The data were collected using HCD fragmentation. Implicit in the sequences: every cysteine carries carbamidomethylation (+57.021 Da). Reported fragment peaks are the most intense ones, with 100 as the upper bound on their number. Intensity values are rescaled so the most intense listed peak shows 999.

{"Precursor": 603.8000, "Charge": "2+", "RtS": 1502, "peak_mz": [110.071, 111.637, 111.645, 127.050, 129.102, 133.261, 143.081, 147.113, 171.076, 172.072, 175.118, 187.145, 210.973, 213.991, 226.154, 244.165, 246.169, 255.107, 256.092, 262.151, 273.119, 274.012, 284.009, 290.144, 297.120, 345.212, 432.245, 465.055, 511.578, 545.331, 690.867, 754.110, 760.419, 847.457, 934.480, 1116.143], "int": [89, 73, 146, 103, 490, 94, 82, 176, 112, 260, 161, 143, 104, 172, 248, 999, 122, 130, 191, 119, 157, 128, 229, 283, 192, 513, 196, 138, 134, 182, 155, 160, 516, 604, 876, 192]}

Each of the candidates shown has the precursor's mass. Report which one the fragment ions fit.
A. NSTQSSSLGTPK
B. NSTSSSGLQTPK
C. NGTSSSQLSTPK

Result: C, NGTSSSQLSTPK. Series b and y, matched ions: 3 for A, 3 for B and 10 for C.

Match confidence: 99%
Fragment assignments: 129.102 y1-H2O, 147.113 y1, 172.072 b2, 226.154 y2-H2O, 244.165 y2, 255.107 b3-H2O, 256.092 b3-NH3, 273.119 b3, 345.212 y3, 432.245 y4, 545.331 y5, 760.419 y7, 847.457 y8, 934.480 y9